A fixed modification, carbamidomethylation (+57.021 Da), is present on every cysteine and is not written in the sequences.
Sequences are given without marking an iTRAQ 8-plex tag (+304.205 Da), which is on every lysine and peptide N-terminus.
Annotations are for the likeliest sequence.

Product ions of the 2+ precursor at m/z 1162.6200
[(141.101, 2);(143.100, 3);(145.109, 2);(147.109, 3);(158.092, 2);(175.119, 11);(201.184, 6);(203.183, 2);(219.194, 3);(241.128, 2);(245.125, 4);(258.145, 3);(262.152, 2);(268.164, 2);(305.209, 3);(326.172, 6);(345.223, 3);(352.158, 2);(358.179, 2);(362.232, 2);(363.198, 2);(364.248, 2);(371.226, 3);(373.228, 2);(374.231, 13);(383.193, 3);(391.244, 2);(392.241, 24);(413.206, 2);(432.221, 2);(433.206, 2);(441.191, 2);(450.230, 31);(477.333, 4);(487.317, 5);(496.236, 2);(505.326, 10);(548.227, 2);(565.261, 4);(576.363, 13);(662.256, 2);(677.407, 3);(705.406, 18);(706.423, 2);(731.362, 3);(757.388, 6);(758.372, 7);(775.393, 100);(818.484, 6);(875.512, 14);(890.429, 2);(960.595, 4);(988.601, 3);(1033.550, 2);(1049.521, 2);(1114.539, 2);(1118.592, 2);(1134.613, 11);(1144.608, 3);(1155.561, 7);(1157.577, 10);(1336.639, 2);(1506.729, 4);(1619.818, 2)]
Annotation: y1-NH3 158.092 | y1 175.119 | y2-NH3 245.125 | y2 262.152 | int. DPL 326.172 | y3 363.198 | a1 364.248 | int. AVDP 383.193 | b1 392.241 | y4-H2O 432.221 | y4-NH3 433.206 | y4 450.230 | a2 477.333 | b2-H2O 487.317 | int. P[Oxidation]AVDP 496.236 | b2 505.326 | y5-NH3 548.227 | y5 565.261 | b3 576.363 | b4 705.406 | y7-H2O 757.388 | y7-NH3 758.372 | y7 775.393 | b5 818.484 | b6 875.512 | y8 890.429 | a7 960.595 | b7 988.601 | y11-H2O 1155.561 | y12 1336.639 | y14 1506.729 | y15 1619.818
Candidate: SIAELGIYP[Oxidation]AVDPLDSTSR, 55%
Neutral mass: 2323.225 Da

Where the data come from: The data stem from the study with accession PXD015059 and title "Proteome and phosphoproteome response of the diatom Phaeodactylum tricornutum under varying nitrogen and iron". Biological source: Phaeodactylum tricornutum. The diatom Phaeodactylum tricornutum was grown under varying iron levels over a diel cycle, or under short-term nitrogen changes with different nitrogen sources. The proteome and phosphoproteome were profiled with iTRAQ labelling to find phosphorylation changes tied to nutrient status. Sample details: material: cells. Enzyme used for proteolysis: trypsin. These spectra were measured on LTQ Orbitrap Velos.